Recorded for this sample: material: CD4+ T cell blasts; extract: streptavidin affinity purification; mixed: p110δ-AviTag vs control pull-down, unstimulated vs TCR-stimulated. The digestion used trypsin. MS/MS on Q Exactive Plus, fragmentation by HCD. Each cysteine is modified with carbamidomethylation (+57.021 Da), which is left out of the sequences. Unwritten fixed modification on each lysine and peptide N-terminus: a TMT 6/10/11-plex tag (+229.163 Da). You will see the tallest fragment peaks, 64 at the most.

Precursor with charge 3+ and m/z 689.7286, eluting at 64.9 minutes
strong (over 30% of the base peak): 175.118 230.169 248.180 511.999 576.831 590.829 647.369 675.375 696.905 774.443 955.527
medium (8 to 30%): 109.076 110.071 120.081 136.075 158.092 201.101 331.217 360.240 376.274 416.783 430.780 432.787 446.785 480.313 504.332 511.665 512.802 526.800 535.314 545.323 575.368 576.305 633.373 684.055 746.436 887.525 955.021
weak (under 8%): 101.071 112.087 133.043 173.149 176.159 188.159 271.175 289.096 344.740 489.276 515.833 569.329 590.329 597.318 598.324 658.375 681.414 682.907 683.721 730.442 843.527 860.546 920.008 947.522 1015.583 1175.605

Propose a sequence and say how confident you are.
{"TKGFCQLVVSSNLR": "99%"}

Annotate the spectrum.
101.07 → immonium Q
112.09 → immonium R-NH3
120.08 → immonium F
133.04 → immonium C(cam)
158.09 → y1-NH3
175.12 → y1
230.17 → tag ion
271.18 → y2-NH3
331.22 → b1
344.74 → b2++
446.79 → b4++
489.28 → y4
526.80 → b5++
576.31 → y5
590.83 → b6++
647.37 → b7++
675.38 → y6
683.72 → precursor-H2O+++
684.06 → precursor-NH3+++
696.91 → b8++
746.44 → b9++
774.44 → y7
887.53 → y8
1015.58 → y9
1175.61 → y10

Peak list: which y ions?
y1, y4, y5, y6, y7, y8, y9 and y10.